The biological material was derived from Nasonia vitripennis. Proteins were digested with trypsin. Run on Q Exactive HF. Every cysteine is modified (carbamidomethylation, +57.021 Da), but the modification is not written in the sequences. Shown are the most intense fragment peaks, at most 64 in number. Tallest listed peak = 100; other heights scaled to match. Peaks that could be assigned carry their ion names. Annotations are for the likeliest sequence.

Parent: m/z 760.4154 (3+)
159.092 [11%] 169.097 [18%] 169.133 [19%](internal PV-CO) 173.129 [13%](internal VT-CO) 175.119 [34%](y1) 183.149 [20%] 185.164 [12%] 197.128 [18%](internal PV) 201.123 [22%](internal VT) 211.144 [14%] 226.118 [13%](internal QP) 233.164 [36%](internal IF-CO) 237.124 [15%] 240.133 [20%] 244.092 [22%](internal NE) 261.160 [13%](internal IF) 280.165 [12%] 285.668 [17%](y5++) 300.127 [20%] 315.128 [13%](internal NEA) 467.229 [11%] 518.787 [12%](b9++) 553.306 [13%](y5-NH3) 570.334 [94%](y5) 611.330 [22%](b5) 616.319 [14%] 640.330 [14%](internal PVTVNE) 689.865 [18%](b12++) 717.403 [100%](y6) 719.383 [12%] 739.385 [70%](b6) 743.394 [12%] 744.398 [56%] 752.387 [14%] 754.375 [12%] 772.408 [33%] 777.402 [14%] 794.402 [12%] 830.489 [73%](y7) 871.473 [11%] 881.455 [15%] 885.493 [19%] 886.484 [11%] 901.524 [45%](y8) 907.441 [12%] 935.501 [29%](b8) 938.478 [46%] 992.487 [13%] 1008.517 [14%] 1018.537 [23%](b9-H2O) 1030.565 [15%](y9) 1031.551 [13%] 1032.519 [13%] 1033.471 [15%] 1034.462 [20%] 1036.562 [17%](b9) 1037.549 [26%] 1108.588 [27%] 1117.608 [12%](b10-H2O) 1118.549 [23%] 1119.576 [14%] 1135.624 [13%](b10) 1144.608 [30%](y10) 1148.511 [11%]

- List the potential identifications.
  #1 FVNHLQPVTVNEAIFPQVAR, 0.99

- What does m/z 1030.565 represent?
  You are looking at y9 at m/z 1030.565, which corresponds to the last 9 residues (EAIFPQVAR), charge 1+.